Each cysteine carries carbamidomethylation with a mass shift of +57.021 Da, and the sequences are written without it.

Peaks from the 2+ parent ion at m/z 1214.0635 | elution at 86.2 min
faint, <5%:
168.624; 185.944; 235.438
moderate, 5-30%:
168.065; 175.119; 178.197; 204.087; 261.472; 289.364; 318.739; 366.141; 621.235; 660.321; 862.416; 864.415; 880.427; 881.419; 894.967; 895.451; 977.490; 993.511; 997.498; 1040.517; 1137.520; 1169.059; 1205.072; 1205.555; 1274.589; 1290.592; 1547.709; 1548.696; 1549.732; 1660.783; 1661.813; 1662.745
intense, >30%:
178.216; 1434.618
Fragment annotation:
175.119,y(1)
660.321,y(6)
864.415,y(8)
977.490,y(9)
1137.520,y(10)
1274.589,y(11)
1434.618,y(12)
1547.709,y(13)
1660.783,y(14)
1040.517,y(18)++
880.427,b(8)
993.511,b(9)
1290.592,b(11)
621.235,b(6)-H2O
862.416,b(8)-H2O
1205.072,parent-H2O++
1205.555,parent-NH3++
First choice: MSESGFKLLCHCLGFGSGHFR (confidence 99%)
Modifications: only the fixed ones
Formula: C106H159N31O29S3
Calculated mass: 2426.1082 Da
Explained intensity: 48%

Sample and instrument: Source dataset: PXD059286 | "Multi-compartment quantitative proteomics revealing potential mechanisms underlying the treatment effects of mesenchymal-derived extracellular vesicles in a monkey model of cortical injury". The sample analysed here came from Macaca mulatta. Sample details: material: depleted plasma; health: cortical injury of primary motor cortex; time: 14 days after injury (before second infusion). The protein sample was treated with trypsin for digestion. MS instrument: Orbitrap Fusion Lumos | fragmentation: HCD.